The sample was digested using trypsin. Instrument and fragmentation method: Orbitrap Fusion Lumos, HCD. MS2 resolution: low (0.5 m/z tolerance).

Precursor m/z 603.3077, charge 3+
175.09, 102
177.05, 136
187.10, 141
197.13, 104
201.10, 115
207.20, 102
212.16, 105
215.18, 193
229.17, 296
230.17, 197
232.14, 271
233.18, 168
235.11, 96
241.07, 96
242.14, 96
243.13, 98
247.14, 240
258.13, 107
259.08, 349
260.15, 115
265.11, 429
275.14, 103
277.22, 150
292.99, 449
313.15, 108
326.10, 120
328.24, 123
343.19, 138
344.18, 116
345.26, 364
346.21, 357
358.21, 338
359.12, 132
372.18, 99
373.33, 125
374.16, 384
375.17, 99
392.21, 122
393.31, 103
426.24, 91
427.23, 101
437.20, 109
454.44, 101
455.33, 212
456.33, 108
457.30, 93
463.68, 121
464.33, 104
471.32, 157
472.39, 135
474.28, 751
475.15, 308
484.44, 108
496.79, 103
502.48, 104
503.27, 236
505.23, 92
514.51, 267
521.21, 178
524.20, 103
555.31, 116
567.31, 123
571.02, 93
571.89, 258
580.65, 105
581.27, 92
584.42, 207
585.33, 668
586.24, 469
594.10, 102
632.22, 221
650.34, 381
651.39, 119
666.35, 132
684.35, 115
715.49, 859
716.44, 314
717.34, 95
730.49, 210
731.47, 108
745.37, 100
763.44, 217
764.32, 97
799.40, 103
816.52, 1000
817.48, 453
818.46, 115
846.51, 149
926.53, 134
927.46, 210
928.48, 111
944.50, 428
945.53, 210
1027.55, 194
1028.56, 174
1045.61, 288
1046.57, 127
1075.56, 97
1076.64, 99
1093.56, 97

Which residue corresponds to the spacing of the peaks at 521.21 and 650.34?
The observed gap, 129.13, agrees with the residue mass of glutamate (E), 129.04.

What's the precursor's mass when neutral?
Result 1806.901 Da; calc: (m/z − 1.00728) × 3.

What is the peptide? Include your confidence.
  EYVEEITQTLQELGR | 99%

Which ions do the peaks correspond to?
* 175.09 = y1
* 215.18 = y2-NH3
* 232.14 = y2
* 265.11 = a2
* 275.14 = b2-H2O
* 328.24 = y3-NH3
* 345.26 = y3
* 358.21 = y6(2+)
* 374.16 = b3-H2O
* 375.17 = b3-H2O isotope
* 392.21 = b3
* 474.28 = y4
* 475.15 = y4 isotope
* 496.79 = b8(2+)
* 503.27 = b4-H2O
* 521.21 = b4
* 585.33 = y5-NH3
* 650.34 = b5
* 651.39 = b5 isotope
* 715.49 = y6
* 716.44 = y6 isotope
* 745.37 = b6-H2O
* 763.44 = b6
* 764.32 = b6 isotope
* 816.52 = y7
* 944.50 = y8
* 945.53 = y8 isotope
* 1045.61 = y9
* 1046.57 = y9 isotope
* 1075.56 = b9-H2O
* 1093.56 = b9